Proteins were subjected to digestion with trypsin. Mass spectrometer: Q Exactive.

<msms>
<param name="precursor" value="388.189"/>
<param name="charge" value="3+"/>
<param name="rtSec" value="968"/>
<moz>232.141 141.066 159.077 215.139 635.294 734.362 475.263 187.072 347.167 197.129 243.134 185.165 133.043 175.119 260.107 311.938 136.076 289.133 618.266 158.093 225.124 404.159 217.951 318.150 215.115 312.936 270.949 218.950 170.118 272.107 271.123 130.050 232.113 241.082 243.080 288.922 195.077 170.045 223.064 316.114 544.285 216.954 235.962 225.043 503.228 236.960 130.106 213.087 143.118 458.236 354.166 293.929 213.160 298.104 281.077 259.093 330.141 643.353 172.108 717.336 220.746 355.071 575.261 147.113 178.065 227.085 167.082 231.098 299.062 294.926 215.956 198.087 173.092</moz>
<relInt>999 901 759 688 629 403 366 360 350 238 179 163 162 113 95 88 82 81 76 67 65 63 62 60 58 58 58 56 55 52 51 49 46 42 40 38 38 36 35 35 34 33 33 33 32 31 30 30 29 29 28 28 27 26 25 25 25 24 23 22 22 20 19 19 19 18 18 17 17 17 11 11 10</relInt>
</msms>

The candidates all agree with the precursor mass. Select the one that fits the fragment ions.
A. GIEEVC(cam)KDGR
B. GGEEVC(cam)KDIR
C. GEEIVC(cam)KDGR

Option C.

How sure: 99%
Identified fragments:
133.043  C(cam) immonium
158.093  y1-17
159.077  a2
175.119  y1
185.165  internal-IV-28
187.072  b2
213.160  internal-IV
215.115  y2-17
215.139  internal-EI-28
225.124  internal-EI-18
231.098  internal-EE-28
232.113  internal-VC(cam)-28
232.141  y2
241.082  internal-EE-18
243.134  internal-EI
259.093  internal-EE
260.107  internal-VC(cam)
289.133  internal-C(cam)K
298.104  b3-18
316.114  b3
318.150  y5^2+
330.141  y3-17
347.167  y3
404.159  internal-C(cam)KD
458.236  y4-17
475.263  y4
503.228  internal-VC(cam)KD
618.266  y5-17
635.294  y5
717.336  y6-17
734.362  y6